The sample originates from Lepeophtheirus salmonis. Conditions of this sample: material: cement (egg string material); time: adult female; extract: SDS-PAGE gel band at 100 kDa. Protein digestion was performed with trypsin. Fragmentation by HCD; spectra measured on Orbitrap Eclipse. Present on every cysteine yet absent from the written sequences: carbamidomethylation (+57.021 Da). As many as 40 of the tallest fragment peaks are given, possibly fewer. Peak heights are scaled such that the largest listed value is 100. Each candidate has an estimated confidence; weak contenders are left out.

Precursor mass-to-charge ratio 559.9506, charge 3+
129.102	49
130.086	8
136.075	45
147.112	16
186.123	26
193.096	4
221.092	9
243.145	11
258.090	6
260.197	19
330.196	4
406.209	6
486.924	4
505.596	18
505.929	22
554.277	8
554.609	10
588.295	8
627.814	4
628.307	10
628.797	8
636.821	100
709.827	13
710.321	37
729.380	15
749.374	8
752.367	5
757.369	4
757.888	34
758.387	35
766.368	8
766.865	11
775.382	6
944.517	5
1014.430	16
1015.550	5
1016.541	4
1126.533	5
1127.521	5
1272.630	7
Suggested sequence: YGGKPCAGLDRENLK
Certainty: 99%
PTMs: only the fixed ones; Calculated monoisotopic mass: 1676.8304 Da; Mass error: -0.3 ppm; Explained intensity: 84%; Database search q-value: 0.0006; Neutral mass: 1676.830 Da; Stretches of unproven order: G3-K4, P5-C6, G8-D10, R11-N13
Peak annotations:
129.102	49 [y1-H2O]
130.086	8 [y1-NH3]
136.075	45 [imm(Y)]
147.112	16 [y1]
186.123	26 [internal GK]
193.096	4 [a2]
221.092	9 [b2]
243.145	11 [internal GGK]
258.090	6 [internal PC]
260.197	19 [y2]
330.196	4 [y5++]
406.209	6 [b4]
486.924	4 [n/a]
505.596	18 [y14+++]
505.929	22 [y14+++ iso1]
554.277	8 [p-NH3+++]
554.609	10 [p-NH3+++ iso1]
588.295	8 [n/a]
627.814	4 [y11-H2O++]
628.307	10 [y11-NH3++]
628.797	8 [n/a]
636.821	100 [y11++]
709.827	13 [b13++]
710.321	37 [n/a]
729.380	15 [y13++]
749.374	8 [y14-NH3++]
752.367	5 [n/a]
757.369	4 [b14-H2O++]
757.888	34 [y14++]
758.387	35 [y14++ iso1]
766.368	8 [b14++]
766.865	11 [b14++ iso1]
775.382	6 [n/a]
944.517	5 [y8]
1014.430	16 [n/a]
1015.550	5 [y9]
1016.541	4 [n/a]
1126.533	5 [n/a]
1127.521	5 [n/a]
1272.630	7 [y11]